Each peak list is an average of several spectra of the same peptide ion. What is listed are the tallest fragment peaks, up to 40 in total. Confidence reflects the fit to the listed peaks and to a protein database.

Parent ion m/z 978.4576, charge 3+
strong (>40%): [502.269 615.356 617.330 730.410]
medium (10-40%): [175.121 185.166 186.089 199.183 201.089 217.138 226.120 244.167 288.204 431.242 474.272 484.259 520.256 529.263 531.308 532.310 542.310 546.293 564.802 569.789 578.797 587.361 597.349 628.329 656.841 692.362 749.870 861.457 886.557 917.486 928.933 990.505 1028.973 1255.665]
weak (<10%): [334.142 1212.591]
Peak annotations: 175.121 y1 +R, 288.204 y2 +L, 546.293 y4 +EE, 617.330 y5 +A, 730.410 y6 +L, 529.263 b9^2, 578.797 b10^2 +V, 1255.665 b11 +V, 628.329 b11^2, 656.841 b12^2 +G, 692.362 b13^2 +A, 749.870 b14^2 +D, 928.933 b17^2 +QDD, 1028.973 b19^2 +AE, 520.256 b9-H2O^2, 569.789 b10-H2O^2, 201.089 internal AE
Peptide call: ALDREHFTSVVGADQDDAEM(ox)LAEELR, 99%
Mods: oxidation on M20
Chemical formula: C122H193N35O47S
Cleavages seen: 13 of 25
Source protein: Catabolite repressor/activator (cra, P0ACP1)
Order not shown by the fragments: A1-S9, Q15-D17, A18-E19

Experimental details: The origin of the sample is Escherichia coli. The fragments were produced by HCD.